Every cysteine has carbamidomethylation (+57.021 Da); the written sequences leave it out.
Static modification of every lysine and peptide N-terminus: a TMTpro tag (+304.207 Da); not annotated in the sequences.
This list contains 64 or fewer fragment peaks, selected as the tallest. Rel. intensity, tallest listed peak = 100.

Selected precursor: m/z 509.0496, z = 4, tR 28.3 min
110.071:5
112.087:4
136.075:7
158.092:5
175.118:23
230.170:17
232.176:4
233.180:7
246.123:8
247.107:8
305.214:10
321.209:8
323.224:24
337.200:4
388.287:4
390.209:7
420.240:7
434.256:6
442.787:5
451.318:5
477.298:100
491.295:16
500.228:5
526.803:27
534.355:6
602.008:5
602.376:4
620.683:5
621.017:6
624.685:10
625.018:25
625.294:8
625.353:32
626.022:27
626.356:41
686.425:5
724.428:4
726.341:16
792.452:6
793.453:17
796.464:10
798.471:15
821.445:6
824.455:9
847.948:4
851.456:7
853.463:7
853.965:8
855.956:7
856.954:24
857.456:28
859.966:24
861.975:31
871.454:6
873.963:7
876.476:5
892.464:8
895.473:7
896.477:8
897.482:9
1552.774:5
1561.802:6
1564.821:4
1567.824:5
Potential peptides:
#1 EKN[Deamidated]KTENTR	0.50
Ion assignments: y1 at 175.118 | y3 at 390.209 | y6(2+) at 526.803 | b1 at 434.256 | b3(2+) at 491.295 | y1-17 at 158.092 | immonium R-17 at 112.087 | tag ion at 305.214

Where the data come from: The material is from Homo sapiens. The digesting enzyme was trypsin. Fragmentation was carried out by HCD, with Orbitrap Exploris 480 as the instrument.